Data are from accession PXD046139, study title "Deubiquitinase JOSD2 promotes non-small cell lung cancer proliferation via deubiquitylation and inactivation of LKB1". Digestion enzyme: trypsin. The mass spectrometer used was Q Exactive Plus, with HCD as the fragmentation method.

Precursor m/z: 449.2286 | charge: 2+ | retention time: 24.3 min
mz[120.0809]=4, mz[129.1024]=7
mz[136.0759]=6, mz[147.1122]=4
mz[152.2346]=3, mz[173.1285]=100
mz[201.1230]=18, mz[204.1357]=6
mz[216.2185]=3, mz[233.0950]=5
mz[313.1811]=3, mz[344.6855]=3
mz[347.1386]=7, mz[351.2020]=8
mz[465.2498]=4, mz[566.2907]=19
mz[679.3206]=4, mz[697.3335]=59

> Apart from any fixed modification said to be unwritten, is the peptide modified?
Nope.

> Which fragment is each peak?
147.1122  y1
204.1357  y2
351.2020  y3
465.2498  y4
566.2907  y5
697.3335  y6
201.1230  b2
129.1024  y1-H2O
679.3206  y6-H2O
173.1285  a2
233.0950  internal MT
347.1386  internal MTN
120.0809  imm(F)

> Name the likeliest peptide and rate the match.
SLMTNFGK
Est. probability: 99%

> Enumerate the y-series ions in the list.
y1, y2, y3, y4, y5 and y6.

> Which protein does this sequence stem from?
1-phosphatidylinositol 4,5-bisphosphate phosphodiesterase eta-1 (PLCH1, Q4KWH8), residues 547 to 554.

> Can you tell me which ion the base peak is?
The ion a2 accounts for m/z 173.1285: the first 2 residues (SL), charge 1+, minus CO.